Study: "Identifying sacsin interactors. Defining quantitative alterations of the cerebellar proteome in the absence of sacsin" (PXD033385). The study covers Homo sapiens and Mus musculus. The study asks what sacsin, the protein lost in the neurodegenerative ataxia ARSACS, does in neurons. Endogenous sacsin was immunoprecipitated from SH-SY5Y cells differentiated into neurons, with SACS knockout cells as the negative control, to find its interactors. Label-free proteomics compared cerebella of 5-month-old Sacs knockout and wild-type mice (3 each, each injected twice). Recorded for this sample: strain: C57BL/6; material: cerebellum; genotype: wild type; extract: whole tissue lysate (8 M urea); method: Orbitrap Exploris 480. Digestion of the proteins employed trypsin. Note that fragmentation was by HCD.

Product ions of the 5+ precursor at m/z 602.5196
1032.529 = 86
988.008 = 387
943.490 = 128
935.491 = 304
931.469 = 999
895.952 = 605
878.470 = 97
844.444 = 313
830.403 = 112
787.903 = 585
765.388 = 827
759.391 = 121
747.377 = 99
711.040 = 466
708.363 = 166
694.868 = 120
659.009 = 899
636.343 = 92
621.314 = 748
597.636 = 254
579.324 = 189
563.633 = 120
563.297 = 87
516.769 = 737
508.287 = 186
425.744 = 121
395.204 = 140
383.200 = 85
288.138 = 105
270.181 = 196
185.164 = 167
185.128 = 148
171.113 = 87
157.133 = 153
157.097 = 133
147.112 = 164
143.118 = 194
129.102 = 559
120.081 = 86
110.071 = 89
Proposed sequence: VSHALAEGLGVIACIGEKLDEREAGITEK
How sure: very high
Formula: C129H218N36O44S
Share of listed intensity explained: 93%
Bond coverage: 16 of 28
Protein match: Triosephosphate isomerase (Tpi1, P17751)
Precursor neutral mass: 3007.562 Da
Stretches of unproven order: V1-A4, K18-D20, E21-E28
Fragment assignments: 110.07 (immonium H), 129.10 (y1-H2O), 143.12 (internal-GL-CO), 147.11 (y1), 157.10 (internal-GV), 157.13 (internal-AL-CO), 171.11 (internal-GL), 185.13 (internal-AL), 270.18 (internal-LGV), 288.14 (internal-IAC), 383.20 (b8^2), 395.20 (b4), 508.29 (b5), 516.77 (y9^2), 563.30 (y15^3), 563.63 (y15^3 iso1), 579.32 (b6), 597.64 (y16^3), 621.31 (y17^3), 659.01 (y18^3), 694.87 (y12^2), 708.36 (b7), 711.04 (y20^3), 759.39 (y13^2), 765.39 (b8), 787.90 (y14^2), 844.44 (y15^2), 878.47 (b9), 895.95 (y16^2), 931.47 (y17^2), 935.49 (b10), 988.01 (y18^2), 1032.53 (y9)